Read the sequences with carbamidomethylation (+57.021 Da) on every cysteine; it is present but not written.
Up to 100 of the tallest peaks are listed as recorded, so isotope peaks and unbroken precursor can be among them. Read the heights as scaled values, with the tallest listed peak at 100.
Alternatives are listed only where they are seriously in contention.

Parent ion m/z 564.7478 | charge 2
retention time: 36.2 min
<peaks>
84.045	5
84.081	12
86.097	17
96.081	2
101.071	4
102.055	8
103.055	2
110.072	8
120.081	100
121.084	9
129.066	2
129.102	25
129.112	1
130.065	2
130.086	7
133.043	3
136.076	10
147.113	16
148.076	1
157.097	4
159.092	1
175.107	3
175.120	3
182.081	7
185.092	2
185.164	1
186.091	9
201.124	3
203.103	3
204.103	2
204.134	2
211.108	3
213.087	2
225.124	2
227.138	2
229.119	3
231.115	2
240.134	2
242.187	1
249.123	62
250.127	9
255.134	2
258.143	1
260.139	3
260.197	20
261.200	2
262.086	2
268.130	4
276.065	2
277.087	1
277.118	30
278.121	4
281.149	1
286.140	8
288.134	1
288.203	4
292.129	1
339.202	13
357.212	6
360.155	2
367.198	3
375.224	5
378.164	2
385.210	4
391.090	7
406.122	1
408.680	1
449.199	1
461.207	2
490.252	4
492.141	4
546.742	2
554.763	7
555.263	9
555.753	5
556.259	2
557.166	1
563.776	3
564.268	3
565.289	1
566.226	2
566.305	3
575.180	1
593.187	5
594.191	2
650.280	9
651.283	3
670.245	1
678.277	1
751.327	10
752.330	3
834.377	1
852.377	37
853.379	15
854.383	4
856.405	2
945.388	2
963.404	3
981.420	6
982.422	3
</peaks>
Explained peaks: 147.113 y(1)+ +K | 260.197 y(2)+ +I | 375.224 y(3)+ +D | 490.252 y(4)+ +N[Deamidated] | 650.280 y(5)+ +C | 751.327 y(6)+ +T | 852.377 y(7)+ +T | 981.420 y(8)+ +E | 277.118 b(2)+ +FE | 378.164 b(3)+ +T | 129.102 y(1)-H2O+ | 130.086 y(1)-NH3+ | 242.187 y(2)-H2O+ | 357.212 y(3)-H2O+ | 963.404 y(8)-H2O+ | 360.155 b(3)-H2O+ | 461.207 b(4)-H2O+ | 249.123 a(2)+ | 175.107 int. TT-CO | 185.092 int. TT-H2O | 201.124 int. DI-CO | 203.103 int. TT | 229.119 int. DI | 262.086 int. TC | 276.065 int. CN[Deamidated] | 391.090 int. CN[Deamidated]D | 492.141 int. TCN[Deamidated]D | 84.045 immonium E-H2O | 84.081 immonium K-NH3 | 86.097 immonium L/I | 102.055 immonium E | 120.081 immonium F | 133.043 immonium C(cam) | 121.084 immonium F 13C | 250.127 a(2)+ 13C | 261.200 y(2)+ 13C | 278.121 b(2)+ 13C | 651.283 y(5)+ 13C | 752.330 y(6)+ 13C | 853.379 y(7)+ 13C | 854.383 y(7)+ 13C2 | 982.422 y(8)+ 13C
Match: FETTCN[Deamidated]DIK 99%
Monoisotopic mass: 1127.4805 Da
Mass error: +0.5 ppm
Cleavages seen: 8 of 8
Residues whose order the peaks leave open: none

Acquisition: Organism of origin: Homo sapiens. The sample: material: peripheral blood mononuclear cell nuclear extract; treatment: none (nuclear proteome); extract: nuclear extract, FASP digest; method: label-free, SAX fractionation; fraction: SAX pH 6. How were the ions fragmented? By HCD.